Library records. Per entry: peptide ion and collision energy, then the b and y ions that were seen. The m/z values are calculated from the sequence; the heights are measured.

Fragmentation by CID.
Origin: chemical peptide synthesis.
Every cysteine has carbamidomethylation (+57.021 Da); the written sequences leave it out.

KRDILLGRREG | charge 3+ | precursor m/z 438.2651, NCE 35
143.105 (1)(b(2)++) 181.095 (1)(y(3)++) 200.619 (1)(b(3)++)
205.082 (1)(y(2)+) 257.161 (4)(b(4)++) 259.146 (1)(y(4)++)
285.203 (5)(b(2)+) 287.656 (2)(y(5)++) 313.703 (4)(b(5)++)
344.198 (4)(y(6)++) 361.183 (6)(y(3)+) 370.245 (13)(b(6)++)
398.756 (2)(b(7)++) 400.230 (33)(b(3)+) 457.283 (100)(y(8)++)
476.806 (2)(b(8)++) 513.314 (7)(b(4)+) 514.796 (29)(y(9)++)
517.284 (1)(y(4)+) 554.857 (2)(b(9)++) 574.306 (1)(y(5)+)
626.398 (9)(b(5)+) 687.390 (1)(y(6)+) 739.482 (1)(b(6)+)
796.504 (1)(b(7)+) 800.474 (1)(y(7)+) 913.558 (1)(y(8)+)
1028.585 (1)(y(9)+)

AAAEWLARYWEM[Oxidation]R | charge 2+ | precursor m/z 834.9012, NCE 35
322.154 (10)(y(2)+) 343.161 (4)(b(4)+) 435.235 (1)(b(8)++)
451.197 (4)(y(3)+) 514.243 (2)(y(7)++) 516.767 (4)(b(9)++)
529.241 (11)(b(5)+) 609.806 (1)(b(10)++) 637.276 (9)(y(4)+)
642.325 (7)(b(6)+) 663.824 (60)(y(9)++) 674.328 (4)(b(11)++)
713.362 (8)(b(7)+) 728.346 (24)(y(10)++) 747.845 (6)(b(12)++)
763.864 (5)(y(11)++) 799.383 (16)(y(12)++) 800.340 (8)(y(5)+)
869.463 (14)(b(8)+) 956.441 (2)(y(6)+) 1027.478 (4)(y(7)+)
1032.526 (10)(b(9)+) 1140.562 (8)(y(8)+) 1218.605 (12)(b(10)+)
1326.641 (2)(y(9)+) 1347.648 (100)(b(11)+) 1455.684 (1)(y(10)+)
1494.683 (8)(b(12)+)

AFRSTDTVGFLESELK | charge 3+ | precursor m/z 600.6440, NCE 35
188.111 (1)(b(3)++) 195.123 (1)(y(3)++) 219.113 (3)(b(2)+)
231.627 (1)(b(4)++) 260.197 (15)(y(2)+) 282.150 (2)(b(5)++)
303.161 (1)(y(5)++) 339.664 (2)(b(6)++) 359.703 (11)(y(6)++)
375.214 (7)(b(3)+) 389.239 (15)(y(3)+) 390.188 (11)(b(7)++)
433.237 (19)(y(7)++) 439.722 (66)(b(8)++) 461.748 (47)(y(8)++)
462.246 (47)(b(4)+) 468.233 (30)(b(9)++) 476.271 (41)(y(4)+)
511.282 (16)(y(9)++) 541.767 (77)(b(10)++) 563.294 (17)(b(5)+)
605.314 (13)(y(5)+) 619.319 (7)(y(11)++) 662.830 (52)(b(12)++)
678.321 (18)(b(6)+) 706.346 (25)(b(13)++) 713.359 (6)(y(13)++)
718.398 (73)(y(6)+) 770.868 (31)(b(14)++) 779.368 (38)(b(7)+)
791.410 (5)(y(14)++) 827.410 (67)(b(15)++) 864.944 (2)(y(15)++)
865.467 (29)(y(7)+) 878.437 (37)(b(8)+) 922.488 (100)(y(8)+)
935.458 (16)(b(9)+) 1021.556 (3)(y(9)+) 1082.526 (5)(b(10)+)
1122.604 (1)(y(10)+) 1195.611 (1)(b(11)+) 1237.631 (1)(y(11)+)